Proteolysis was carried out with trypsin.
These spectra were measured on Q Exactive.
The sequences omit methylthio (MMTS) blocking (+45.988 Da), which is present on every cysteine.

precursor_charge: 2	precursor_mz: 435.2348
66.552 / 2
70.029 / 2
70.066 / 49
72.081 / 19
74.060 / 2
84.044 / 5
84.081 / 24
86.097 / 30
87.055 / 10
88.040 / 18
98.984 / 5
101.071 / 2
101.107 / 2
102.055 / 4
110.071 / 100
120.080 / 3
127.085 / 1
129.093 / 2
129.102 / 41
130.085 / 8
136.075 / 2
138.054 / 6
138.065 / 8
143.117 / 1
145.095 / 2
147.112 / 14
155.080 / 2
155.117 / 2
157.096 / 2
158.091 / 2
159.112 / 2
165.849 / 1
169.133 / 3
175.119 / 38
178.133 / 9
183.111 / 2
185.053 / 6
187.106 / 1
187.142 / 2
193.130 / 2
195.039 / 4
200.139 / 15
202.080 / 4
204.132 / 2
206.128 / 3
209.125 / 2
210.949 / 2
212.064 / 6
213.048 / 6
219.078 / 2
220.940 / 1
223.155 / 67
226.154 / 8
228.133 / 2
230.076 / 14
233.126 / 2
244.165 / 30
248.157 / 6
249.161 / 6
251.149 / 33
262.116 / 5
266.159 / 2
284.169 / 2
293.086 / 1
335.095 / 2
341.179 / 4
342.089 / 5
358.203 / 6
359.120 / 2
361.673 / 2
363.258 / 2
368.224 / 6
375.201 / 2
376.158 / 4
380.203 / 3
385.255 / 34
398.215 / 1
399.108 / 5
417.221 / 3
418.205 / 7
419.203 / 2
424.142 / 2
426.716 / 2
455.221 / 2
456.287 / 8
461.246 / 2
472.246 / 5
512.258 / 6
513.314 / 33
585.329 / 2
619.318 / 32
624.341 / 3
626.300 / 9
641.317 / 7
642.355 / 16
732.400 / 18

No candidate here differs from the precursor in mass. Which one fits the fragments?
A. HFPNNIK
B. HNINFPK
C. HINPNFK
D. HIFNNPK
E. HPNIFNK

D. Matched b and y fragment ions: 3 for A, 4 for B, 4 for C, 10 for D and 2 for E.

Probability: 99%
Marked peaks:
  110.071 immonium H
  223.155 a2
  70.066 immonium P
  129.102 y1-H2O
  251.149 b2
  619.318 y5
  86.097 immonium L/I
  244.165 y2
  84.081 immonium K-NH3
  732.400 y6
  147.112 y1
  87.055 immonium N
  626.300 b5
  226.154 y2-H2O
  130.085 y1-NH3
  512.258 b4
  358.203 y3
  262.116 FN internal
  472.246 y4
  376.158 FNN internal
  341.179 y3-NH3
  380.203 b3-H2O
  120.080 immonium F
  375.201 IFN internal
  455.221 y4-NH3
  101.107 immonium K
  426.716 prec-NH3 2+
  398.215 b3